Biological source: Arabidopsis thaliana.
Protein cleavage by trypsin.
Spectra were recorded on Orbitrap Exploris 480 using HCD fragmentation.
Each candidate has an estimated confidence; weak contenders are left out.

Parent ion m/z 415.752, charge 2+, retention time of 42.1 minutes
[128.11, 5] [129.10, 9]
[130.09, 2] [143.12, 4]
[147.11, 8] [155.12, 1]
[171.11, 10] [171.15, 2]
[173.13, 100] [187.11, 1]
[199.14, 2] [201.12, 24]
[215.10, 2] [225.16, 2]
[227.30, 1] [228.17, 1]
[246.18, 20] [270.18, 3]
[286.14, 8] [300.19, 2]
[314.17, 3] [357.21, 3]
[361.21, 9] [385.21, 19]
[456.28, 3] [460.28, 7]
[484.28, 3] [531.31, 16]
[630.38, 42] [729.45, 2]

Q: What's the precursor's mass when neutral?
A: It is 829.489 Da, since (m/z − 1.00728) × 2 gives that value.

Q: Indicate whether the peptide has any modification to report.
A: Nope.

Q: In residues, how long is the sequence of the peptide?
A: Its length is 8 residues.

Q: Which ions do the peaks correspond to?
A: 147.11 y1 +K; 246.18 y2 +V; 361.21 y3 +D; 460.28 y4 +V; 531.31 y5 +A; 630.38 y6 +V; 729.45 y7 +V; 201.12 b2 +TV; 300.19 b3 +V; 129.10 y1-H2O; 130.09 y1-NH3; 228.17 y2-H2O; 173.13 a2; 143.12 internal VA-CO; 171.11 internal VA; 171.15 internal VV-CO; 187.11 internal VD-CO; 199.14 internal VV; 215.10 internal VD; 270.18 internal VVA; 286.14 internal AVD; 314.17 internal VDV; 385.21 internal VAVD

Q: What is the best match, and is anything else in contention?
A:
  TVVAVDVK, probability 99%

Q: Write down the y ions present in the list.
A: y1, y2, y3, y4, y5, y6 and y7.